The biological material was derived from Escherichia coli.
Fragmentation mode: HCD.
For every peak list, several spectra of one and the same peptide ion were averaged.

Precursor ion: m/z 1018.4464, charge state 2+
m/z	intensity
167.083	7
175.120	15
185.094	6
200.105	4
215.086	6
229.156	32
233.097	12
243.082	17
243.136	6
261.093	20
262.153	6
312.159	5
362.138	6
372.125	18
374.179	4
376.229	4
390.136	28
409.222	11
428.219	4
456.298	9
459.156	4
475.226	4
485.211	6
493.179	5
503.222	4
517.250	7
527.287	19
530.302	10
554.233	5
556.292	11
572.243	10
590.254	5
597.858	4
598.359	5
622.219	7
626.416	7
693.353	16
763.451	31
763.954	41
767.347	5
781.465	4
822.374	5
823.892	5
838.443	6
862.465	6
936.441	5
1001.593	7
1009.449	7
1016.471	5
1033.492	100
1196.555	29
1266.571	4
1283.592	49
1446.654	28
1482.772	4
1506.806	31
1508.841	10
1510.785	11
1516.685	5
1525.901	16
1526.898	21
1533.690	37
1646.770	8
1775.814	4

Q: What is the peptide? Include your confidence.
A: EMELSYSYPNEHFFSR
Match probability: 99%

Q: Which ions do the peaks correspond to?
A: 175.120 y_1 +R | 262.153 y_2 +S | 409.222 y_3 +F | 556.292 y_4 +F | 693.353 y_5 +H | 936.441 y_7 +NE | 1033.492 y_8 +P | 517.250 y_8 2+ | 1196.555 y_9 +Y | 1283.592 y_10 +S | 1446.654 y_11 +Y | 1533.690 y_12 +S | 767.347 y_12 2+ | 1646.770 y_13 +L | 823.892 y_13 2+ | 1775.814 y_14 +E | 261.093 b_2 +EM | 390.136 b_3 +E | 503.222 b_4 +L | 590.254 b_5 +S | 1016.471 y_8-NH3 | 1266.571 y_10-NH3 | 243.082 b_2-H2O | 372.125 b_3-H2O | 485.211 b_4-H2O | 572.243 b_5-H2O | 233.097 a_2 | 362.138 a_3 | 475.226 a_4 | 1009.449 precursor-H2O 2+ | 243.136 int(EL) | 374.179 int(MEL)

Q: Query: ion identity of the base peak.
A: The peak at m/z 1033.492 is y_8: the last 8 residues (PNEHFFSR), charge 1+.

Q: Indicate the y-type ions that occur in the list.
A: y1, y2, y3, y4, y5, y7, y8, y9, y10, y11, y12, y13 and y14.

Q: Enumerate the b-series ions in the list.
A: b2, b3, b4 and b5.

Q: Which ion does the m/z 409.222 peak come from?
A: It is y_3 at m/z 409.222: the last 3 residues (FSR), charge 1+.